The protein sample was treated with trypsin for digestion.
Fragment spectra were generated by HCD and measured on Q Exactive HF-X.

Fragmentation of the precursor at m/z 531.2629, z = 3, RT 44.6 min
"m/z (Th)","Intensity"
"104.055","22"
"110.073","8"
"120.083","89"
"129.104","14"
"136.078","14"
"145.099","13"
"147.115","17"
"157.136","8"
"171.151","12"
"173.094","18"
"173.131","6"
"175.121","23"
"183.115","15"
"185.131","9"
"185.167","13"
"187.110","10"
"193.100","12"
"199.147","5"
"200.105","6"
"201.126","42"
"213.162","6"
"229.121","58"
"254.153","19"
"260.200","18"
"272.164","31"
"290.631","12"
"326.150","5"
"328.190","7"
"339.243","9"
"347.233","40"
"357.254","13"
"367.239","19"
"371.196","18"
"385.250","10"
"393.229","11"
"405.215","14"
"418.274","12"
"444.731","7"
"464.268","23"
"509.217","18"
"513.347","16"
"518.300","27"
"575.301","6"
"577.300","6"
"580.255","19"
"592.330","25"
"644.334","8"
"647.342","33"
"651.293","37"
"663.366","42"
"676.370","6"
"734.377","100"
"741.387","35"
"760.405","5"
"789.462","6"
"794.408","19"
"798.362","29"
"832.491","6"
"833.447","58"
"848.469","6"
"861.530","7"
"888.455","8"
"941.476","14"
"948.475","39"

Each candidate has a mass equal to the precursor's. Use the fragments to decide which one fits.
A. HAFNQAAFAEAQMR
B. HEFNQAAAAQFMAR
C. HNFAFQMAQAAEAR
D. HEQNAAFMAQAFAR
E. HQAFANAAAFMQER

D
Matched b and y ions stand at 1 for A, 3 for B, 1 for C, 13 for D and 1 for E.

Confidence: 90%
Annotated peaks:
imm. M: 104.055
imm. H: 110.073
imm. F: 120.083
y1: 175.121
b5(2+): 290.631
b6(2+): 326.150
y3: 393.229
y4: 464.268
b4: 509.217
y5-17: 575.301
b5: 580.255
y5: 592.330
b6: 651.293
y6: 663.366
y7: 794.408
b7: 798.362
y8: 941.476
Looks chimeric with: LDVSELTER/2 at m/z 531.29, with b2 229.121, b3 328.190, y3 405.215, y4 518.300, y5 647.342, y6 734.377, y7 833.447, y8 948.475